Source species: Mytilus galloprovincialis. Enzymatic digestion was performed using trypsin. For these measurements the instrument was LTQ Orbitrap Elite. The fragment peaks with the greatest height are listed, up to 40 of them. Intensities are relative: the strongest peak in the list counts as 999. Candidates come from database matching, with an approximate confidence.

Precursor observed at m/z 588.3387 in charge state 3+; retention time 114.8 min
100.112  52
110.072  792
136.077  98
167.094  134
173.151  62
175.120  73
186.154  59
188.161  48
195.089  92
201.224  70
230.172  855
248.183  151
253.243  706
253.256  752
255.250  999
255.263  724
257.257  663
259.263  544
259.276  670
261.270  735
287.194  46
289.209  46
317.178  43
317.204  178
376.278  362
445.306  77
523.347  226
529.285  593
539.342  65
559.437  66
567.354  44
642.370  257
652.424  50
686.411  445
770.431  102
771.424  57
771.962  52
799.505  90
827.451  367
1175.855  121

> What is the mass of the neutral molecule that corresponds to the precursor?
Result 1761.994 Da; calc: (m/z − 1.00728) × 3.

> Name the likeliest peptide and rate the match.
[+229.1629]-SPN[+0.9840]LQGHIYFK[+229.1629]
Estimated confidence: 98%

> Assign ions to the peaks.
376.278 [y1], 523.347 [y2], 686.411 [y3], 317.204 [b1], 529.285 [b3], 642.370 [b4], 770.431 [b5], 827.451 [b6], 289.209 [a1], 110.072 [immonium H], 136.077 [immonium Y], 230.172 [tag ion]

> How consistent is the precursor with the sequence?
The calculated value is m/z 588.3346, and the resulting error is +7.0 ppm.

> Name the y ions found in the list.
y1, y2 and y3.

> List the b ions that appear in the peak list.
b1, b3, b4, b5 and b6.

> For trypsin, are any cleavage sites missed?
The peptide contains none.